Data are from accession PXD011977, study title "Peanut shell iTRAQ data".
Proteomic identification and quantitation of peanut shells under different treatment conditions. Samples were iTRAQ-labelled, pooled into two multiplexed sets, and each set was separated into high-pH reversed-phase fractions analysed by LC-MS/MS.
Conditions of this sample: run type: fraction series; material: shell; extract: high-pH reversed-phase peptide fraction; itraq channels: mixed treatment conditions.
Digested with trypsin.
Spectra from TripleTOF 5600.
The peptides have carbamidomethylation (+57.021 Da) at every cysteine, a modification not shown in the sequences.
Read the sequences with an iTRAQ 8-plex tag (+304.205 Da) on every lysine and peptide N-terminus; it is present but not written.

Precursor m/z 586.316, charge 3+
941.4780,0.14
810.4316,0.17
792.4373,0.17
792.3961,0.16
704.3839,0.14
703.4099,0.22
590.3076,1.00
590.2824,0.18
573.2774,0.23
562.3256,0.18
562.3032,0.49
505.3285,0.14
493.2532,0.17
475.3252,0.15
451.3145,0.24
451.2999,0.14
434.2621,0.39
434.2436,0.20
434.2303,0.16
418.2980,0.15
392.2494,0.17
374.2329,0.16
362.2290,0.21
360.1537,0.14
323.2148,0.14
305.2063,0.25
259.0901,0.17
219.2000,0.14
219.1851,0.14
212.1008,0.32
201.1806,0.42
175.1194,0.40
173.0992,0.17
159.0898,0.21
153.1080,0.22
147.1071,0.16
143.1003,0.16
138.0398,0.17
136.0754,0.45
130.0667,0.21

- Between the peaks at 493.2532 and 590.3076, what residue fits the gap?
  The difference is 97.0544, which corresponds to proline (P), residue mass 97.0528.

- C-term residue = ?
  It is arginine (R).

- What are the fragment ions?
  m/z 175.1194: y1 +R
m/z 493.2532: y4 +NFG
m/z 590.3076: y5 +P
m/z 434.2621: b1 +E
m/z 810.4316: b4 +QFT
m/z 941.4780: b5 +M
m/z 573.2774: y5-NH3

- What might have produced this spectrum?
  EQFTMILPNFGR (prob. 0.99)

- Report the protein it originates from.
  AAA+ ATPase domain-containing protein (Ahy_B03g067840, A0A445A7U7), residues 563 to 574; it is shared, with other genes numbering 1.